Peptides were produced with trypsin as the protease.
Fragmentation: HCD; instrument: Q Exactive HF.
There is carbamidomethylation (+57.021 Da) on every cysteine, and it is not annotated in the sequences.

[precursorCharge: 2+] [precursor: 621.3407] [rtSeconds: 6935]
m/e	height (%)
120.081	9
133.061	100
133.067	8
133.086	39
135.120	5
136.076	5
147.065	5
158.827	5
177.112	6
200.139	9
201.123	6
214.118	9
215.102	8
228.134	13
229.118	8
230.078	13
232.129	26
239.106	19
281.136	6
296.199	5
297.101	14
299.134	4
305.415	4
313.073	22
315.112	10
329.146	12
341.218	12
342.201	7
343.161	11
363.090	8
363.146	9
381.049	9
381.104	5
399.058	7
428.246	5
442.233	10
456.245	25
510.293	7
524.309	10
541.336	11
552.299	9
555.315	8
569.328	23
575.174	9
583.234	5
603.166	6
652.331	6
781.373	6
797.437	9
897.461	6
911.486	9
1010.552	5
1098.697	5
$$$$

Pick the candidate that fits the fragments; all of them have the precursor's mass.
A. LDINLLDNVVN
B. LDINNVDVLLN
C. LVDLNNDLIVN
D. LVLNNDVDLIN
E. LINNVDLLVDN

LDINLLDNVVN, labeled A.

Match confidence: confident
What each peak is: y1 at 133.061, a2 at 201.123, y2-H2O at 214.118, y2-NH3 at 215.102, b2 at 229.118, y2 at 232.129, int DNV at 329.146, int INL at 341.218, b3 at 342.201, int DIN at 343.161, int LDNV at 442.233, b4 at 456.245, a5 at 541.336, b5-NH3 at 552.299, b5 at 569.328, b7 at 797.437, b8 at 911.486, b9 at 1010.552